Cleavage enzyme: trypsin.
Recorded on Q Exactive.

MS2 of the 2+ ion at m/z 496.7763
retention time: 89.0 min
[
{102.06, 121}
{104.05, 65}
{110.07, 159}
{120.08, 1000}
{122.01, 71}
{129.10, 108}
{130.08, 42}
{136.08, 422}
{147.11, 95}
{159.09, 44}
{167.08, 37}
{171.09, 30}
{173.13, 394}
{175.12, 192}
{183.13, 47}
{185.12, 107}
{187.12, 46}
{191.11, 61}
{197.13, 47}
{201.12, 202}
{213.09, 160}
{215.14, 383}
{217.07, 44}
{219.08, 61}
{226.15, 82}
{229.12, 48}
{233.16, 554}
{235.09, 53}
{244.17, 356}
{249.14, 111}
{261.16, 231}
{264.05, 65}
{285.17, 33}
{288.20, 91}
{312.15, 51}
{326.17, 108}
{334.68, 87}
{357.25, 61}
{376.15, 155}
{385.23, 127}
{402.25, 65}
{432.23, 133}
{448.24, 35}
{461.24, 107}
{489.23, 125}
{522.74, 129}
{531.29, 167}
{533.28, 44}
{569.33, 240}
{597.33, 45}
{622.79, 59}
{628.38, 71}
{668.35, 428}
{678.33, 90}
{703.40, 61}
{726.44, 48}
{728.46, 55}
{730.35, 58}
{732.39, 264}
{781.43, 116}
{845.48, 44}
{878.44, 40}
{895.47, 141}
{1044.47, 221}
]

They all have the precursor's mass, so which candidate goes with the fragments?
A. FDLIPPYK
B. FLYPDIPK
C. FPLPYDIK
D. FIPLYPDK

B; FLYPDIPK.

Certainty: 0.99
Peak annotations: 147.11 (y1) | 244.17 (y2) | 357.25 (y3) | 569.33 (y5) | 285.17 (y5++) | 732.39 (y6) | 845.48 (y7) | 261.16 (b2) | 129.10 (y1-H2O) | 233.16 (a2) | 326.17 (int(PDI)) | 376.15 (int(YPD)) | 489.23 (int(LYPD)) | 120.08 (imm F) | 136.08 (imm Y)